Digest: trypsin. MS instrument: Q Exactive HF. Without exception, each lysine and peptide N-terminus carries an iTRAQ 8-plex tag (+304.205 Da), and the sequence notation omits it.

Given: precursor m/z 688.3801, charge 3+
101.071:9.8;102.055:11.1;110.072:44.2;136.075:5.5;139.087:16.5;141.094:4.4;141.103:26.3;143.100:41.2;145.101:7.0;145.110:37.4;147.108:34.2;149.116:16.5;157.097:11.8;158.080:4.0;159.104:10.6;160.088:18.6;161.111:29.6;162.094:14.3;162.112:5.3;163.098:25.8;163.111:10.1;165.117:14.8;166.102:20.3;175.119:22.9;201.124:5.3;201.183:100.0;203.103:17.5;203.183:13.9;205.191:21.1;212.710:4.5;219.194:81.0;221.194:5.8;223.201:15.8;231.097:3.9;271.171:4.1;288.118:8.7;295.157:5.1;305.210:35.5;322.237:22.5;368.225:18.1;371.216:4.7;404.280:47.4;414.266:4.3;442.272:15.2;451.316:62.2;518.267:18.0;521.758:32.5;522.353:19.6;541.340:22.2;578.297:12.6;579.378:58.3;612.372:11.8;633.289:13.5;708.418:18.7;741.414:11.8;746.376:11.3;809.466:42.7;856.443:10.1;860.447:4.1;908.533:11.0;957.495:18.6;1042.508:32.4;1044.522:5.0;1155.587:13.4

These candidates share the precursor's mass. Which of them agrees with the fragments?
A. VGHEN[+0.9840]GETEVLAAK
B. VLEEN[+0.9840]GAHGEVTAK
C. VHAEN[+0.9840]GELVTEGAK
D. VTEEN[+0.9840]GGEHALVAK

C, i.e. VHAEN[+0.9840]GELVTEGAK. Matches (b and y ions) = 3 for A, 6 for B, 17 for C and 3 for D.

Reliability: firm
Interpreted peaks: 451.316 -> y1, 579.378 -> y3, 404.280 -> b1, 110.072 -> immonium H, 809.466 -> y5, 305.210 -> tag ion, 521.758 -> b7++, 1042.508 -> b7, 541.340 -> b2, 522.353 -> y2, 708.418 -> y4, 1155.587 -> b8, 578.297 -> b8++, 612.372 -> b3, 741.414 -> b4, 102.055 -> immonium E, 908.533 -> y6, 856.443 -> b5, 288.118 -> int(TEG), 371.216 -> b4++, 271.171 -> b2++